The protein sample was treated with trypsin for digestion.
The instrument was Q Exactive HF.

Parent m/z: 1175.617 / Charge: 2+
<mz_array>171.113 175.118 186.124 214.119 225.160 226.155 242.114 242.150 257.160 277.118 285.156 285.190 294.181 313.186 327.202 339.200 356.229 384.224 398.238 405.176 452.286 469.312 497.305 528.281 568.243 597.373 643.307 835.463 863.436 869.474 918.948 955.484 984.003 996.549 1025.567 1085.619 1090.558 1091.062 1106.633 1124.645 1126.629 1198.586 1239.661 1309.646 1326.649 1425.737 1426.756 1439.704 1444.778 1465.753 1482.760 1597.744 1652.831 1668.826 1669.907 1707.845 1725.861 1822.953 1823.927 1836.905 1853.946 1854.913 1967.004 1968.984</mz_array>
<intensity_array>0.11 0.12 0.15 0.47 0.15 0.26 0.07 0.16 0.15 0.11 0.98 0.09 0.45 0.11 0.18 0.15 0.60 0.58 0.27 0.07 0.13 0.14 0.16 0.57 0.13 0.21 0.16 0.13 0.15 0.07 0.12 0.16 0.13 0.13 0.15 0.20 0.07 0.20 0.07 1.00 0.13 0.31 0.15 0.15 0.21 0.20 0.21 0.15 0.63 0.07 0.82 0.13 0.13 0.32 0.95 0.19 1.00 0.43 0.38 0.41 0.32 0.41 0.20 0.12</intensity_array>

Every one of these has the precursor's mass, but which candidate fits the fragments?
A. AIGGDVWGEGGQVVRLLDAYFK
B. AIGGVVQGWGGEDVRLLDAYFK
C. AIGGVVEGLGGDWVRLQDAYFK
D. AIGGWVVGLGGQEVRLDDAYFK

Candidate B: AIGGVVQGWGGEDVRLLDAYFK.

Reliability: very strong, 99%
Peaks accounted for: 171.11 is int. IG, 214.12 is int. GGV, 242.15 is b3, 285.16 is int. VQG, 294.18 is y2, 313.19 is int. GGVV, 327.20 is int. VVQ, 384.22 is int. GVVQ, 398.24 is b5, 469.31 is a6, 497.31 is b6, 528.28 is y4, 643.31 is y5, 863.44 is y15^2+, 869.47 is y7, 918.95 is y16-NH3^2+, 1025.57 is y8, 1106.63 is y9-H2O, 1124.65 is y9, 1239.66 is y10, 1425.74 is y12, 1482.76 is y13, 1668.83 is y14, 1707.85 is y15-H2O, 1725.86 is y15, 1822.95 is b18, 1836.91 is y16-NH3